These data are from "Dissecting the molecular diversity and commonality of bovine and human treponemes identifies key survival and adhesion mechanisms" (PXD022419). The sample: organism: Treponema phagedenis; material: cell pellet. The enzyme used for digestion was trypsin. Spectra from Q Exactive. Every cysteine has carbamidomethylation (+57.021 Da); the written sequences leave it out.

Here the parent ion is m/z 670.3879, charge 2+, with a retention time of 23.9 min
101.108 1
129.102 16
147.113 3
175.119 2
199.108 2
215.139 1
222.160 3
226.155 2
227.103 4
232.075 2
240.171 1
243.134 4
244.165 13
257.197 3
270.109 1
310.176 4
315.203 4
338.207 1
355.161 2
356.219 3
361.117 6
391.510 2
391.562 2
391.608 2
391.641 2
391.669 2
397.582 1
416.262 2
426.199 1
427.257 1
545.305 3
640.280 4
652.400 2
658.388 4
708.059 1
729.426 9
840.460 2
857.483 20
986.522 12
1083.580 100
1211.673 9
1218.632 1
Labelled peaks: 1083.58 -> y9; 857.48 -> y7; 986.52 -> y8; 1211.67 -> y10; 729.43 -> y6; 658.39 -> y5; 243.13 -> int. LE; 227.10 -> int. PE; 545.31 -> y4; 257.20 -> b2; 199.11 -> int. PE-CO; 840.46 -> y7-NH3; 416.26 -> y3; 226.16 -> int. KP; 355.16 -> int. PEQ; 175.12 -> y1; 101.11 -> a1; 426.20 -> int. PEQA; 215.14 -> int. LE-CO; 240.17 -> b2-NH3
Plausible peptides:
1. KKPEQALEQIR	0.99
Chemical formula: C58H102N18O18; Calculated monoisotopic mass: 1338.7619 Da; Mass error: -0.5 ppm; Bonds covered: 9 of 10; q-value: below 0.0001; From protein: Nuclease SbcCD subunit C (sbcC, A0AAE6M7S3); Location: 622-632; Neutral mass: 1338.761 Da; Residues the ladder does not order: Q9-I10